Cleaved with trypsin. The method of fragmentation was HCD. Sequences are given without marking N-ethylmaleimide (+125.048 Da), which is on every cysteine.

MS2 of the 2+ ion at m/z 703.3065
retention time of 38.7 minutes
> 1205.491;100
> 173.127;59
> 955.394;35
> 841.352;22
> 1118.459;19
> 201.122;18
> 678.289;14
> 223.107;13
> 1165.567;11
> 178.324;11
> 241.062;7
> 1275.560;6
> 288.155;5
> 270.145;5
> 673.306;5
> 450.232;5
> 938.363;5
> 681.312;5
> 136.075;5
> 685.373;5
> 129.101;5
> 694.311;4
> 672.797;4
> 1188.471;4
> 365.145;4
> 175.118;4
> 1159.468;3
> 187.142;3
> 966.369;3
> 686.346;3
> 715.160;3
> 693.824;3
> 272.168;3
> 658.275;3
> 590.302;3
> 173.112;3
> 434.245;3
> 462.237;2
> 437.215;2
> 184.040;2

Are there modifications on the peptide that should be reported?
Modifications to report: none.

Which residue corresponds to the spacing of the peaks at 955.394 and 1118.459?
The spacing comes out at 163.065. That corresponds to tyrosine (Y), residue mass 163.063.

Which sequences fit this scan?
#1 TVSYNYCTSSR: 99%

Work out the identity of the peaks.
136.08 = imm(Y) | 173.13 = a2 | 175.12 = y1 | 201.12 = b2 | 270.15 = b3-H2O | 288.16 = b3 | 365.15 = int(SYN) | 450.23 = y4 | 678.29 = y5 | 841.35 = y6 | 955.39 = y7 | 1118.46 = y8 | 1188.47 = y9-NH3 | 1205.49 = y9

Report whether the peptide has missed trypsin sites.
None.

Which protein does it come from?
Cullin-1 (AAT19DRAFT_10797, A0A2S9ZY05, Rhodotorula toruloides), residues 45 to 55; it is shared, with other genes numbering 3.

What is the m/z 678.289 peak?
Ion: y5. m/z: 678.289. Corresponds to the last 5 residues (CTSSR), charge 1+.

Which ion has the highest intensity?
The peak at m/z 1205.491 is assigned to y9, which represents the last 9 residues (SYNYCTSSR), charge 1+.